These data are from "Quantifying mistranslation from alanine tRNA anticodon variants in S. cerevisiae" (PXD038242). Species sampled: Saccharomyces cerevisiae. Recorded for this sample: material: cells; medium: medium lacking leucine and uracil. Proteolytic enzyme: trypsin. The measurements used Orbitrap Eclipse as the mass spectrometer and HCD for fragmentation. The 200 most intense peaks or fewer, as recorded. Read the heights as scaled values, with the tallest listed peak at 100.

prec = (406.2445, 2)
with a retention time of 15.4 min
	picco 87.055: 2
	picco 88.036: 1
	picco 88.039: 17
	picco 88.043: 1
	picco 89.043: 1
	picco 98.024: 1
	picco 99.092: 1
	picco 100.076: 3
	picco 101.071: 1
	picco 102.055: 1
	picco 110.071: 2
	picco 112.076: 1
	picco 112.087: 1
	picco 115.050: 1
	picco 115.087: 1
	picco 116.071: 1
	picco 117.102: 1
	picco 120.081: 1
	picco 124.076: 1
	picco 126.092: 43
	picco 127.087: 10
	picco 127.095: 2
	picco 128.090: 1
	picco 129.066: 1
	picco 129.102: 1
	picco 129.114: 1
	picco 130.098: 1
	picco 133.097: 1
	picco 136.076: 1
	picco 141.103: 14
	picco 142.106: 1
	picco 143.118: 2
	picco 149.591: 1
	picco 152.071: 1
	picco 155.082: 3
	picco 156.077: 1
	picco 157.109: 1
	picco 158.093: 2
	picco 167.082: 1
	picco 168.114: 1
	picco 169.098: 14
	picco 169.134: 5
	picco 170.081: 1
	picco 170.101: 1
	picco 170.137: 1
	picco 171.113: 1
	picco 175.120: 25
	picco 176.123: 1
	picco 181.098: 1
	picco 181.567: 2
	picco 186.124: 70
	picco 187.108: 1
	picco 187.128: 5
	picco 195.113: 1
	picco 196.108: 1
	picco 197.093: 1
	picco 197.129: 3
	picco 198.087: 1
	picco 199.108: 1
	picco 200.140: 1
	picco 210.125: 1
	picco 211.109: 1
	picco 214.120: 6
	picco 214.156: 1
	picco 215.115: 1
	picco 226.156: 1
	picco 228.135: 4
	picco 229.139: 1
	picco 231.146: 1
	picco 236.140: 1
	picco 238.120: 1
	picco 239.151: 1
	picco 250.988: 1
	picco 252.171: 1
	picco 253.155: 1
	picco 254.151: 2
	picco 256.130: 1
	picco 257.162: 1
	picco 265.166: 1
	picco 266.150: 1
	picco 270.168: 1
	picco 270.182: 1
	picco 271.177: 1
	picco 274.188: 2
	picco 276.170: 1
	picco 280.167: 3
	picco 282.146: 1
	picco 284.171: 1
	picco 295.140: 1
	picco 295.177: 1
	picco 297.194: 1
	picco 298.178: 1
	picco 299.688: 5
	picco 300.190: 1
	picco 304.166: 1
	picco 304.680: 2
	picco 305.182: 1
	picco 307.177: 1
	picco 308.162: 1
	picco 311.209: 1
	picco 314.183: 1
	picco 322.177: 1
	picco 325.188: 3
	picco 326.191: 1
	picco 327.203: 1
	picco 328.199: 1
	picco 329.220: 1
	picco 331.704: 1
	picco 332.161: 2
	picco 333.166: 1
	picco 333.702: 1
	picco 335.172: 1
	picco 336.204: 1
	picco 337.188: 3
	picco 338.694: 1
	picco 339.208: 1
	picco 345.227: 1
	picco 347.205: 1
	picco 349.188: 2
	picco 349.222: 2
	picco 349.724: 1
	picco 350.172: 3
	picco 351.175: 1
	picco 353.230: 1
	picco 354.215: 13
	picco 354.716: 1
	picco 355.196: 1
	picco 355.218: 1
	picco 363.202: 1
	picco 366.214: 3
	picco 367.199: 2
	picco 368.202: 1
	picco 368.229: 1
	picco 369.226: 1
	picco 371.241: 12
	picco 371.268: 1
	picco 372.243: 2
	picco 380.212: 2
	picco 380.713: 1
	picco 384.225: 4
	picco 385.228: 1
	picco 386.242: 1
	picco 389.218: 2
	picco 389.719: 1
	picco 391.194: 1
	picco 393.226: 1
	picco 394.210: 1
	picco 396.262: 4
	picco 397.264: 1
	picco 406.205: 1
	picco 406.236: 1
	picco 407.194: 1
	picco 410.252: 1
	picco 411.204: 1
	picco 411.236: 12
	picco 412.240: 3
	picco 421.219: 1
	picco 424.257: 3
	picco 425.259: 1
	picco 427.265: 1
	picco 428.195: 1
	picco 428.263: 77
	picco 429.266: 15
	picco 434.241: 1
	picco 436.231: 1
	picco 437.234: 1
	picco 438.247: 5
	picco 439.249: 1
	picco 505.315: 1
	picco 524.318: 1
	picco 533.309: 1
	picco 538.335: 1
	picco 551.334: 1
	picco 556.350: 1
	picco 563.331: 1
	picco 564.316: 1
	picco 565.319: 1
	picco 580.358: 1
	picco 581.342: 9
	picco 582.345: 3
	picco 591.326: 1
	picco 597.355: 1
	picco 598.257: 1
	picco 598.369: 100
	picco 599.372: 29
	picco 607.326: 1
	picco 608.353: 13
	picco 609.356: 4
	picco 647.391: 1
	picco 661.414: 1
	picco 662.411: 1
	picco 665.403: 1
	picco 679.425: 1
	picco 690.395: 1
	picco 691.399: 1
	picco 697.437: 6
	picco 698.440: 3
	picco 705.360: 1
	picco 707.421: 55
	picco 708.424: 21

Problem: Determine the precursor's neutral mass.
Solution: The expression (m/z − 1.00728) × 2 evaluates to 810.474 Da.

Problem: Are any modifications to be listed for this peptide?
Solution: Yes, as follows: acetylation on K3.

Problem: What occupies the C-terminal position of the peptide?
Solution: Arginine (R)

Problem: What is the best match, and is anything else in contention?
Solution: NVK[Acetyl]GPVR [99%]

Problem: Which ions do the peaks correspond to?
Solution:
y5	598.369
y4	428.263
a2	186.124
K(ac)-NH3 immonium	126.092
y5 isotope	599.372
y1	175.120
y4 isotope	429.266
y3-NH3	354.215
y3	371.241
y4-NH3	411.236
internal GP-CO	127.087
y5-NH3	581.342
b2	214.120
y6	697.437
internal PV-CO	169.134
a2 isotope	187.128
y5++	299.688
internal K[Acetyl]G	228.135
b3	384.225
internal GP	155.082
internal K[Acetyl]GP	325.188
y5-NH3 isotope	582.345
internal VK[Acetyl]GP	424.257
b3-H2O	366.214
internal PV	197.129
y6 isotope	698.440
y4-NH3 isotope	412.240
y1-NH3	158.093
K(ac)-NH3 immonium isotope	127.095
K(ac) immonium	143.118
internal GPV	254.151
a1	87.055
y3 isotope	372.243
b3-NH3	367.199
y2	274.188
y6++	349.222
y3-NH3 isotope	355.218
y2-NH3	257.162
internal VK[Acetyl]	270.182
y1 isotope	176.123
R-NH3 immonium	112.087
y5++ isotope	300.190
b2-NH3	197.093
internal K[Acetyl]G-CO	200.140
y1-H2O	157.109
y4-H2O	410.252
b3 isotope	385.228
y6++ isotope	349.724
y3-H2O	353.230
internal VK[Acetyl]GP isotope	425.259
b2-H2O	196.108
internal PV-CO isotope	170.137
R immonium	129.114
internal K[Acetyl]GP isotope	326.191
internal GP-CO isotope	128.090
internal VK[Acetyl]G	327.203
internal K[Acetyl]G isotope	229.139
b3-NH3 isotope	368.202